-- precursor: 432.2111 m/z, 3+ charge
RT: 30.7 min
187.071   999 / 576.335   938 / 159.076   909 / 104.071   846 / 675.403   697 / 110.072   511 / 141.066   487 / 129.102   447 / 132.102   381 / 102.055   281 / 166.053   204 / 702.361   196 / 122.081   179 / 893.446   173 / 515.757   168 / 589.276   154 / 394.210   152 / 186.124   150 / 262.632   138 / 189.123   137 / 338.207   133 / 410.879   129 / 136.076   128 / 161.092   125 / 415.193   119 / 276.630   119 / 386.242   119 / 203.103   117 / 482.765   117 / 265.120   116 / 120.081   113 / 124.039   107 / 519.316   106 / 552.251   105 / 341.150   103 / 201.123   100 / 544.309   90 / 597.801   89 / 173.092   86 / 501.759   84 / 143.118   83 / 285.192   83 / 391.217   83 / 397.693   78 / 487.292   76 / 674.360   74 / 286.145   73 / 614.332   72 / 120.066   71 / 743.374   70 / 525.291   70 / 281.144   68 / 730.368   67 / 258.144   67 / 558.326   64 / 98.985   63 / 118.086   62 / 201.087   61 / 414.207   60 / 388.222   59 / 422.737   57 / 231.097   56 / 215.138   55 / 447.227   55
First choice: REEHELVHVM(ox)
Posterior probability: 0.99
Modified residues: oxidation on M10
Molecular formula: C54H87N17O18S
Mass error: -1.6 ppm
Matched intensity: 20%
Bonds covered: 7 of 9
Protein: Fibrinogen silencer-binding protein (FSBP, O95073)
Protein positions: 179-188
Observed mass: 1293.611 Da
Order not fixed by the main ion series: R1-E3
Fragment annotation: 102.055 = imm E; 110.072 = imm H; 166.053 = y(1); 201.123 = y(2)-64; 265.120 = y(2); 276.630 = b(4)^2+; 341.150 = b(5)^2+; 397.693 = b(6)^2+; 410.879 = p-64^3+; 415.193 = b(3); 447.227 = b(7)^2+; 515.757 = b(8)^2+; 552.251 = b(4); 614.332 = y(5); 743.374 = y(6); 893.446 = b(7)
Another precursor seems to contribute: GEVGKTTGI (2+, m/z 431.24): 132.102 = y(1); 187.071 = b(2); 189.123 = y(2); 391.217 = y(4); 519.316 = y(5); 576.335 = y(6); 675.403 = y(7); 730.368 = b(8)

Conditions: The sample under study is from Homo sapiens. The sample: strain: HMy2.C1R transfected with HLA-B*40:02; material: B lymphoblastoid cells; extract: HLA class I-bound peptides (W6/32 immunoaffinity, acid elution). Protease treatment was omitted before the peptides were measured. Peptides were fragmented with HCD and the spectra were recorded on Q Exactive.